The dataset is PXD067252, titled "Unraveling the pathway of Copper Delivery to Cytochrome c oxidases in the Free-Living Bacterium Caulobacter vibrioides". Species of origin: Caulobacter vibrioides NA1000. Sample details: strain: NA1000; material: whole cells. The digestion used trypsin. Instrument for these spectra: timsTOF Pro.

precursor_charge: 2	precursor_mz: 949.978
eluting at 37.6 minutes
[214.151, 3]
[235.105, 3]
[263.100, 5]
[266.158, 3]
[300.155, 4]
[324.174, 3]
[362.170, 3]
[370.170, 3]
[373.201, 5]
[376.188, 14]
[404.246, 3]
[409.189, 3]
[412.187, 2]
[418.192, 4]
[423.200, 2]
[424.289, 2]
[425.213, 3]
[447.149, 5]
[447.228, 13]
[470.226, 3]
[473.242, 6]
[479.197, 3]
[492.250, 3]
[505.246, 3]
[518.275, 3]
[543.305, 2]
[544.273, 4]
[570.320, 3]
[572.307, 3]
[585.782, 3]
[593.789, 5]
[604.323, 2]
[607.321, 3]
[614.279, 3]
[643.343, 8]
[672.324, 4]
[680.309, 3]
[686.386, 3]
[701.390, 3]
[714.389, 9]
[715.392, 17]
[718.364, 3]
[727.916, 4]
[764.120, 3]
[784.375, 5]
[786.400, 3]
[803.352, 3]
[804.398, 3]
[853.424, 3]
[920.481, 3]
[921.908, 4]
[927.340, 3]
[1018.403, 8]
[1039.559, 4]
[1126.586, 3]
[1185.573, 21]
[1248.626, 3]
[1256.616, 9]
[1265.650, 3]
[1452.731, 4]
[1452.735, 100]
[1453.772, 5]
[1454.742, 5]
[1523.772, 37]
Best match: DFIAPVAPSNAPDLSEGAK, probability 85%
Modified residues: none; Elemental formula: C84H131N21O29; Intensity explained: 36%; Bond coverage: 7 of 18; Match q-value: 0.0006; Protein: FlaG superfamily protein (CCNA_01529, A0A0H3C860); Position in protein: 12-30; Residues the ladder does not order: D1-F2, P8-D13, L14-K19
Peaks accounted for: y(6) at 604.323, y(12) at 1185.573, y(13) at 1256.616, y(15) at 1452.731, y(16) at 1523.772, b(2) at 263.100, b(3) at 376.188, b(4) at 447.228, b(5) at 544.273, b(6) at 643.343, b(7) at 714.389, y(5)-H2O at 473.242, y(10)-H2O 2+ at 492.250, y(15)-NH3 2+ at 718.364, a(2) at 235.105, a(7) at 686.386, internal APSN at 370.170